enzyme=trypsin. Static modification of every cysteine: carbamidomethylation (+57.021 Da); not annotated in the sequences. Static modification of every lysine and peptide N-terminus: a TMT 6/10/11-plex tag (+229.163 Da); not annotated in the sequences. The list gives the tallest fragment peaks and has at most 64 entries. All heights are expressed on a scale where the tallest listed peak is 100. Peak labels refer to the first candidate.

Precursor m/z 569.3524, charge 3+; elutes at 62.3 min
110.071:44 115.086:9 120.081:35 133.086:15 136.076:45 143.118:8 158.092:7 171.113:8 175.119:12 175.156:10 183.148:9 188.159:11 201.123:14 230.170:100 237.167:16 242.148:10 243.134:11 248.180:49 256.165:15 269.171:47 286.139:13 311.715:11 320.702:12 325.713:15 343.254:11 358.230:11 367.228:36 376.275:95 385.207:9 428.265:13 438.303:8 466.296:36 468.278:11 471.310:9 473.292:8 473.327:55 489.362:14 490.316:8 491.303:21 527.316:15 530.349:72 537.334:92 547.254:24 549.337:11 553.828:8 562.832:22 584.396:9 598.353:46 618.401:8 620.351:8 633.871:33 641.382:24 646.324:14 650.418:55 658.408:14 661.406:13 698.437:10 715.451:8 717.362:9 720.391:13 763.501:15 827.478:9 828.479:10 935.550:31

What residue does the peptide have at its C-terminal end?
Lysine, K.

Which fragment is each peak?
110.07 [H immonium], 143.12 [internal VA-CO], 171.11 [internal VA], 230.17 [cleaved tag], 237.17 [y2++], 242.15 [internal LQ], 269.17 [b3++], 286.14 [internal LGD], 325.71 [b4++], 367.23 [b1], 376.28 [y1], 438.30 [a2], 466.30 [b2], 468.28 [b7++], 473.33 [y2], 530.35 [y3], 537.33 [b3], 641.38 [y4-NH3], 650.42 [b4], 658.41 [y4], 661.41 [y11-H2O++], 763.50 [b5], 935.55 [b7]

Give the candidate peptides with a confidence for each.
HVAILGDLQGPK [near certain]